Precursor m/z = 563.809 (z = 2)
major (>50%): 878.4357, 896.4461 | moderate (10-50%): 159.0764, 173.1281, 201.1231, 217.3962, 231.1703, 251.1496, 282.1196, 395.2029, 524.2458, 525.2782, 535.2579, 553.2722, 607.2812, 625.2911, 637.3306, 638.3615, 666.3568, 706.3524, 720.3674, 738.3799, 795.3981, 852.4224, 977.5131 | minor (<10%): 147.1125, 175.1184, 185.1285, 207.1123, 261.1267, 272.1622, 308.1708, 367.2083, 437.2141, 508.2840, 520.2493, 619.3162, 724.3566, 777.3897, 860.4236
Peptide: SALSGHLETVI, 99%
Modified residues: none
Chemical formula: C49H83N13O17
Cleavages seen: 6 of 10
Precursor neutral mass: 1125.603 Da
Cleavage: one end was not made by the enzyme
Order not shown by the fragments: S1-A2, S4-H6, V10-I11
Peak assignments: b2 (159.08); internal LS-CO (173.13); internal AL (185.13); internal LS (201.12); y2 (231.17); internal HL (251.15); b3 (272.16); internal SGH (282.12); internal GHL (308.17); internal LSGH (395.20); internal GHLE (437.21); a6 (525.28); b6-H2O (535.26); b6 (553.27); a7 (638.36); b7 (666.36); b8-H2O (777.39); b8 (795.40); b9-H2O (878.44); b9 (896.45); b10-H2O (977.51)

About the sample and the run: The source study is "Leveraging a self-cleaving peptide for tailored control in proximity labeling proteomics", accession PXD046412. The material is from Homo sapiens. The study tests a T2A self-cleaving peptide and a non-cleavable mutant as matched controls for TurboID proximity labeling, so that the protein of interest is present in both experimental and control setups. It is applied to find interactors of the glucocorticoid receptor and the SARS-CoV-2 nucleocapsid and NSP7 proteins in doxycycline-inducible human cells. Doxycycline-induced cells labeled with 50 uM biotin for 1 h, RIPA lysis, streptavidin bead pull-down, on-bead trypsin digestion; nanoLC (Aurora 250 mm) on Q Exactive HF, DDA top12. Sample conditions: material: cells; extract: streptavidin pull-down of biotinylated proteins. Digestion enzyme: trypsin. What were the spectra measured on? Q Exactive HF. Charge deconvolution was applied to those fragments whose charge was readable.